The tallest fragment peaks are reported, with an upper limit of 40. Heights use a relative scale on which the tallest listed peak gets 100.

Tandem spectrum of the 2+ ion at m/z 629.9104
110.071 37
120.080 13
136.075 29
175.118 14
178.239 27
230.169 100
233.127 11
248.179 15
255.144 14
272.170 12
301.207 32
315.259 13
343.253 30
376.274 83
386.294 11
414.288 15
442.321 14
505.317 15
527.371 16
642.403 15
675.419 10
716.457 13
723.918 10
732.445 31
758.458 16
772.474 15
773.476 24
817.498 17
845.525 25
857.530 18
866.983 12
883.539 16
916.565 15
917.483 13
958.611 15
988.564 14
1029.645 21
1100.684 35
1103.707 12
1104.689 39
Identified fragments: cleaved tag at 230.169; y1 at 376.274; b1 at 301.207; y5 at 732.445; y6 at 845.525; b7 at 883.539; b3 at 527.371; y7 at 958.611; b2 at 414.288; y2 at 505.317; a2 at 386.294; y4 at 675.419
Potential peptides:
1. [+229.1629]-AILGAVEK[+229.1629] 75%
2. [+229.1629]-LALLNEK[+229.1629] 25%
Another sequence also explains some of the peaks.
Measured neutral mass: 1257.806 Da

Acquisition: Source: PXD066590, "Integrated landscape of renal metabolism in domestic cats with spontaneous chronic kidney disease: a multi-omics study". Biological source: Felis catus. Recorded for this sample: material: kidney cortex. Protein cleavage by trypsin. Measured on Orbitrap Fusion Lumos.